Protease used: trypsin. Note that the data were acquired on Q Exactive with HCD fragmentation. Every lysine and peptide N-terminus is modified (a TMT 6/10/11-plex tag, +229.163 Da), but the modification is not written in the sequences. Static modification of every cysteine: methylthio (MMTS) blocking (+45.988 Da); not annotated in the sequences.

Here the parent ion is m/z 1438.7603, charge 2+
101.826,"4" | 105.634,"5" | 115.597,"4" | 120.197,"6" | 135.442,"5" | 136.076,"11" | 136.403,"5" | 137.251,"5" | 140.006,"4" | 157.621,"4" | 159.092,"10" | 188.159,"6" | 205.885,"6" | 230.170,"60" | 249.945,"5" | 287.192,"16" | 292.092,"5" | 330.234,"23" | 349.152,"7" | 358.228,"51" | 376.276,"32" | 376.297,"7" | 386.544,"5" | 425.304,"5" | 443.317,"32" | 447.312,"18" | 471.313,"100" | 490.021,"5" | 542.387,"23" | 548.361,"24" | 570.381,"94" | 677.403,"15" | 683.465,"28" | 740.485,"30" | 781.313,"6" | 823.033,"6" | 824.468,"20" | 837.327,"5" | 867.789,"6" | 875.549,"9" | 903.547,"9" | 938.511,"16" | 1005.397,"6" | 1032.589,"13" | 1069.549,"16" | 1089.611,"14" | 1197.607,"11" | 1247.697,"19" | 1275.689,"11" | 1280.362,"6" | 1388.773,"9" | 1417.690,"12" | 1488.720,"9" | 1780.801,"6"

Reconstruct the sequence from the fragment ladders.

The precursor has m/z 1438.7603 and charge 2+, which gives a neutral mass of 2875.506 Da.

We read the y series from the C-terminus, starting from water plus a proton (19.018):
y1 376.276: +357.258 = K(+229.16)
y2 447.312: +71.036 = A
y3 548.361: +101.049 = T
y4 677.403: +129.042 = E
y5 824.468: +147.065 = F
y6 938.511: +114.043 = N
y7 1069.549: +131.038 = M
y8 1197.607: +128.058 = Q
y10 1417.690: +220.083 = possibly G + Y (order not shown)
y11 1488.720: +71.030 = A
Gap from the last y ion to MH+: 1387.79 = a gap, left open

Series: b; read from: N-terminus; start: a proton (1.007):
b1 287.192: +286.185 = G with the terminal +229.16
b2 358.228: +71.036 = A
b3 471.313: +113.085 = L/I
b4 570.381: +99.068 = V
b5 683.465: +113.084 = L/I
b6 740.485: +57.020 = G
b7 903.547: +163.062 = Y
b8 1032.589: +129.042 = E
b9 1089.611: +57.022 = G
b10 1275.689: +186.078 = W
b11 1388.773: +113.084 = L/I

These steps get as far as GALVLGYEGWLA[220.083]QMNFETAK, leaving the gaps open. L stands for leucine or isoleucine, which have the same mass.

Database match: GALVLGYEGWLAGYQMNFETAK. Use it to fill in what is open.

220.083 = GY (calculated 220.085)
The whole peptide comes to 2875.498 Da, against 2875.506 measured.

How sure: 99%
Peak labels: 136.08 imm(Y), 159.09 imm(W), 230.17 intact tag, 287.19 b(1), 330.23 a(2), 349.15 internal GYQ, 358.23 b(2), 376.28 y(1), 443.32 a(3), 447.31 y(2), 471.31 b(3), 542.39 a(4), 548.36 y(3), 570.38 b(4), 677.40 y(4), 683.47 b(5), 740.49 b(6), 824.47 y(5), 875.55 a(7), 903.55 b(7), 938.51 y(6), 1032.59 b(8), 1069.55 y(7), 1089.61 b(9), 1197.61 y(8), 1247.70 a(10), 1275.69 b(10), 1388.77 b(11), 1417.69 y(10), 1488.72 y(11)